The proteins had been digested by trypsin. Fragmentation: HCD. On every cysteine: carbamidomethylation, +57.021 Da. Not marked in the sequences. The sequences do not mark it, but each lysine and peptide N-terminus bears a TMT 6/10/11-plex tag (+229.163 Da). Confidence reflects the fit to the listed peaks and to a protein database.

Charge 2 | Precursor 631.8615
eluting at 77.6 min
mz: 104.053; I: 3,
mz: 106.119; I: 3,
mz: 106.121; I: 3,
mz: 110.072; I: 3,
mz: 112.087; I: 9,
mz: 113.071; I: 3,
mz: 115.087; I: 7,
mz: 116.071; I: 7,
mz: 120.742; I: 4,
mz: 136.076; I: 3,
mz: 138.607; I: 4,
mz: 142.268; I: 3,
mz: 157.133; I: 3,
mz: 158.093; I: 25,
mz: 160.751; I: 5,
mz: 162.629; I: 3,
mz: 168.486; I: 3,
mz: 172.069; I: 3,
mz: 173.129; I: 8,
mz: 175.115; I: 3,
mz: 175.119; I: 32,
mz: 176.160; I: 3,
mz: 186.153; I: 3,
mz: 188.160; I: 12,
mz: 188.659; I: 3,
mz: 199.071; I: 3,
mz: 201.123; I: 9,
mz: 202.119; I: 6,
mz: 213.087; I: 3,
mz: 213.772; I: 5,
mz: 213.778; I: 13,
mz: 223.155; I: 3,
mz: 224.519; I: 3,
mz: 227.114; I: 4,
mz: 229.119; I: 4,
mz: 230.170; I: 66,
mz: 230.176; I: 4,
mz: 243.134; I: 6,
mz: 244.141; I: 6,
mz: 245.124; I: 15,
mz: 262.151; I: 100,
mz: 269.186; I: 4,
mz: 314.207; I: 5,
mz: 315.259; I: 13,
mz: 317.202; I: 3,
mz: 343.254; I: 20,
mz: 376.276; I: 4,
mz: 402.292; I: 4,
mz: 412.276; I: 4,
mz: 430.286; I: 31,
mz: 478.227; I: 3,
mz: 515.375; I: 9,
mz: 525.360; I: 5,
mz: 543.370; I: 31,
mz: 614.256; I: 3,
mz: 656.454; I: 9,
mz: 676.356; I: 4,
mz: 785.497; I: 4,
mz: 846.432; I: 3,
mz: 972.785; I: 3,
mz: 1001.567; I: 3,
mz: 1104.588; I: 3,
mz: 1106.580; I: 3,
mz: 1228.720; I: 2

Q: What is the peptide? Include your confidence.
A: LSLLETDSR
Confidence: confident

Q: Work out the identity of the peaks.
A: 175.12 [y1], 262.15 [y2], 478.23 [y4], 343.25 [b1], 430.29 [b2], 543.37 [b3], 656.45 [b4], 785.50 [b5], 1001.57 [b7], 158.09 [y1-NH3], 244.14 [y2-H2O], 245.12 [y2-NH3], 412.28 [b2-H2O], 525.36 [b3-H2O], 315.26 [a1], 402.29 [a2], 515.38 [a3], 173.13 [internal SL-CO], 201.12 [internal SL], 243.13 [internal LE], 314.21 [internal SLL], 112.09 [immonium R-NH3], 230.17 [intact tag]